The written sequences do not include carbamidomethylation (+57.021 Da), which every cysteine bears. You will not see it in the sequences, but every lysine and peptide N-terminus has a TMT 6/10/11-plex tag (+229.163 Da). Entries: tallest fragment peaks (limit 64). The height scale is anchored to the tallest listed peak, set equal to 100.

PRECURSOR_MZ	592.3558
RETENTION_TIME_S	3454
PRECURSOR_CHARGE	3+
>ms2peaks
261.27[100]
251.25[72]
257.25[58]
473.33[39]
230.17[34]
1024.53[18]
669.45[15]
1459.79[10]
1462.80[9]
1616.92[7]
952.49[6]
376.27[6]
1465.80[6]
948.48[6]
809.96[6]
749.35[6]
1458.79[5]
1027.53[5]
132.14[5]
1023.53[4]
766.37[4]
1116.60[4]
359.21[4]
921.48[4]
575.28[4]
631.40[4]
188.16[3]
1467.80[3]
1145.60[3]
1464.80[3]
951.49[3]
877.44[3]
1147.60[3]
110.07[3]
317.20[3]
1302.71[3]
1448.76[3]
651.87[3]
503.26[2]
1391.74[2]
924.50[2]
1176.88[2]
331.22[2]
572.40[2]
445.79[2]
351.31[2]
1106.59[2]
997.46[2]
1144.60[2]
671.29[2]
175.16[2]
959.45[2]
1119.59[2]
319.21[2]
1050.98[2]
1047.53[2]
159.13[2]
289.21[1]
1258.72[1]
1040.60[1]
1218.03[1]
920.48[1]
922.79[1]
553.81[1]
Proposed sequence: ESESSKPVPK (99%)
Mods: only the fixed ones
Molecular formula: C70[13C]12H138N15[15N]3O24
Calculated monoisotopic mass: 1774.0445 Da
Precursor error: +0.6 ppm
Share of listed intensity explained: 22%
Backbone bonds with an ion: 7 of 9
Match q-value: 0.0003
Precursor neutral mass: 1774.046 Da
Stretches of unproven order: S2-E3
Peak assignments: 473.33 (y(2)); 230.17 (cleaved tag); 669.45 (y(4)); 376.27 (y(1)); 749.35 (b(5)); 359.21 (b(1)); 575.28 (b(3)); 651.87 (b(8) 2+); 331.22 (a(1)); 572.40 (y(3)); 553.81 (b(6) 2+)

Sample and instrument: Taxonomy: Mytilus galloprovincialis. Experimental condition: run type: fraction series; material: gills; mixed conditions: control, solvent control (acetone) and TDCPP 10 µg/L at 7 and 28 days; extract: high pH reversed-phase peptide fraction; fraction: fraction 4. Proteolytic enzyme: trypsin. The mass spectrometer used for acquisition was LTQ Orbitrap Elite.